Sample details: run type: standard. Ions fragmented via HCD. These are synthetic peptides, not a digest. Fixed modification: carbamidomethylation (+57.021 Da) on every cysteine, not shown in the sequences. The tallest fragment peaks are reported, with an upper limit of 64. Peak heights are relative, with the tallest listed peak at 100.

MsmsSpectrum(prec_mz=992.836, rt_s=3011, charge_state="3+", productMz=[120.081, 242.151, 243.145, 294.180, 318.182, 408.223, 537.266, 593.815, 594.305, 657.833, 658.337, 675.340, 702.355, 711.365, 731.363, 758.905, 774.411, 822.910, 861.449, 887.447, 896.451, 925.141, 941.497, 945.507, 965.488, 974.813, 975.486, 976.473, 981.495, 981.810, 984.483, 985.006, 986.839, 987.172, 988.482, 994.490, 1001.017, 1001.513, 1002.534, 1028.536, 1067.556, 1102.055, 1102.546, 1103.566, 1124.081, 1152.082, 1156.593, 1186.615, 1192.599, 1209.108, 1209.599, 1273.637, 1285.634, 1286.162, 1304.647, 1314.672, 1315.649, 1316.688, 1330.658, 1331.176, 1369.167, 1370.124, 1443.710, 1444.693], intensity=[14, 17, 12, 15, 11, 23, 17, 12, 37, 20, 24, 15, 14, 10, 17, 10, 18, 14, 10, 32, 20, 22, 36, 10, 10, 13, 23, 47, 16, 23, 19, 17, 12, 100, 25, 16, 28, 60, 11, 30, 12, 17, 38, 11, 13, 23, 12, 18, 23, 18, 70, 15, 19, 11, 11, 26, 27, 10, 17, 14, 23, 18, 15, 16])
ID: GFINKDVSDPIFSLEGTQSPLHWNFK
Posterior probability: 99%
Mods: none; Chemical formula: C138H202N34O40; Calculated monoisotopic mass: 2975.4818 Da; Intensity explained: 55%
Fragment matches: precursor-NH3^3 987.172, y17^2+i 1001.513, b9 976.473, y4 594.305, y7 941.497, y15-NH3^2 887.447, y8 1028.536, y17^2 1001.017, b12-H2O 1315.649, y11 1314.672, b12-H2O^2 658.337, y3 408.223, y11^2 657.833, b7 774.411, b11 1186.615, y21^2 1209.108, y19^2 1102.055, b10^2 537.266, y5 731.363, b6 675.340, y12 1443.710, y2 294.180, b13-NH3^2 702.355, b15-H2O^2 822.910, imm(F) 120.081, precursor-H2O^3 986.839, y9 1156.593, internal NK 243.145, b11^2 593.815, b3 318.182, b8 861.449